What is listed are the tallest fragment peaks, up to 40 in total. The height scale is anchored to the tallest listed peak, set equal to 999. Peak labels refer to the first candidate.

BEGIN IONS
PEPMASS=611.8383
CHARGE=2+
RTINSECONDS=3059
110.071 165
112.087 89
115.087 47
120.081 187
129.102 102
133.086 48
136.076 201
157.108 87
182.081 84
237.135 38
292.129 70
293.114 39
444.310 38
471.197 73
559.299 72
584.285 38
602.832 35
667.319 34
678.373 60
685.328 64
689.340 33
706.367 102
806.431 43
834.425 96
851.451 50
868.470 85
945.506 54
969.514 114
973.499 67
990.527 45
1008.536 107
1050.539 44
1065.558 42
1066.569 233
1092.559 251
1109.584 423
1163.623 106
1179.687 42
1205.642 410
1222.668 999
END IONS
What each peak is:
868.470: y7
969.514: y8
1066.569: y9
559.299: b5
706.367: b6
834.425: b7
990.527: b8
237.135: b2-NH3
689.340: b6-NH3
973.499: b8-NH3
678.373: a6
806.431: a7
602.832: precursor-H2O(2+)
1222.668: precursor
112.087: imm(R-NH3)
120.081: imm(F)
Possible sequences:
  RPTGFFQRTL	0.99
Matched intensity: 47%; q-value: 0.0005; Organism: Homo sapiens; Observed mass: 1221.662 Da; Residues the ladder does not order: G4-F5, T9-L10

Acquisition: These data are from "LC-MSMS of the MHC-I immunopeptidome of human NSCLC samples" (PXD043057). The sample material stems from Homo sapiens. Conditions of this sample: material: lung tumor tissue; clinical group: non-small cell lung carcinoma; extract: MHC class I immunoprecipitation (W6/32), eluted peptides. The peptides went into the measurement without being digested by a protease. MS instrument: orbitrap.